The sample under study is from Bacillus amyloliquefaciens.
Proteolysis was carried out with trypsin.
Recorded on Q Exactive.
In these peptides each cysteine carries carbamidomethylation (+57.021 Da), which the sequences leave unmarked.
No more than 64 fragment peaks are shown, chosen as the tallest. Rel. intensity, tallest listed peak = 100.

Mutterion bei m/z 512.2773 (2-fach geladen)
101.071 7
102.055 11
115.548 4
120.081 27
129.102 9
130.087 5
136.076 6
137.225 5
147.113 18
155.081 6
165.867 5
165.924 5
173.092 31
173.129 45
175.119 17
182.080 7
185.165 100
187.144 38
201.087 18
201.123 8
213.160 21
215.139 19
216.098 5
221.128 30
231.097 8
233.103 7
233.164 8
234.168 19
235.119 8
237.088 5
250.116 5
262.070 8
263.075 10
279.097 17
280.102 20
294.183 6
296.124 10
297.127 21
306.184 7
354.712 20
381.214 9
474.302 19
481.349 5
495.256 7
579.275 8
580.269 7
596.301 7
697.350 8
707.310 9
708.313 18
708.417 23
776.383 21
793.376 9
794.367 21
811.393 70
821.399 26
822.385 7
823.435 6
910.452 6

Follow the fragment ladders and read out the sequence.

Precursor neutral mass is 1022.540 Da (m/z 512.2773, charge state 2+).

Take water plus a proton (19.018) as the start and read the y series from the C-terminus:
y1 147.113: +128.095 = K
y2 294.183: +147.070 = F
y3 381.214: +87.031 = S
y4 495.256: +114.042 = N
y5 596.301: +101.045 = T
y6 697.350: +101.049 = T
y7 811.393: +114.043 = N
y8 910.452: +99.059 = V
Subtract the last y ion from the whole peptide (MH+): 113.10 = L/I

LVNTTNSFK is the matched peptide, and its calculated mass is 1022.540 Da. The masses do not tell L from I, so that choice is not read from the ladders.

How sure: near certain
Peaks accounted for:
F immonium 120.081
y1-H2O 129.102
y1-NH3 130.087
y1 147.113
a2 185.165
b2 213.160
y2 294.183
y3 381.214
y4 495.256
y5-NH3 579.275
y5 596.301
y6 697.350
y7-H2O 793.376
y7-NH3 794.367
y7 811.393
y8 910.452